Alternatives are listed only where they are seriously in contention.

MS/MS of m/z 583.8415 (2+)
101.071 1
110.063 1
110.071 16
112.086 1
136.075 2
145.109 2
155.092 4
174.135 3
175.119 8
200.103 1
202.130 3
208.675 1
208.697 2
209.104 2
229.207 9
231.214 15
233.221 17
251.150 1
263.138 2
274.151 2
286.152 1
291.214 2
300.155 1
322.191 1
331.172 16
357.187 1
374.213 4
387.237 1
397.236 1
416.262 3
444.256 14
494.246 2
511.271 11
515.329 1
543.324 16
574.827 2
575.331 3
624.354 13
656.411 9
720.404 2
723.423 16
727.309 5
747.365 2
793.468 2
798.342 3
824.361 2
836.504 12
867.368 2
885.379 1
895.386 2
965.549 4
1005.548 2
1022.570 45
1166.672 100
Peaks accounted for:
  175.119 y1 +R
  374.213 y3 +AQ
  511.271 y4 +H
  624.354 y5 +I
  723.423 y6 +V
  836.504 y7 +I
  965.549 y8 +E
  202.130 b1 +(+144.10)-G
  331.172 b2 +E
  444.256 b3 +I
  543.324 b4 +V
  656.411 b5 +I
  793.468 b6 +H
  397.236 b6^2+
  286.152 y2-17
  357.187 y3-17
  494.246 y4-17
  174.135 a1
  416.262 a3
  515.329 a4
  575.331 prec-17^2+
  1166.672 prec
  101.071 immonium Q
  110.071 immonium H
  112.086 immonium R-17
  145.109 whole tag
Candidates, best first: {"(+144.10)-GEIVIHAQR": "99%"}
Molecular formula: C48[13C]3H87N16[15N]O14 | Observed mass: 1165.668 Da | Residues the ladder does not order: A7-Q8

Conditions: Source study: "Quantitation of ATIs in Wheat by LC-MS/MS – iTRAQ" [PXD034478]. The study covers Triticum aestivum and Triticum turgidum subsp. durum. Conditions of this sample: material: wholemeal flour (grain); extract: total extractable protein (50% 1-propanol, Tris-HCl, DTT), tryptic peptides; itraq mix: control cultivar (114, 116) and ATI-silenced line (115, 117). Digestion: trypsin. MS/MS acquired on Q Exactive HF.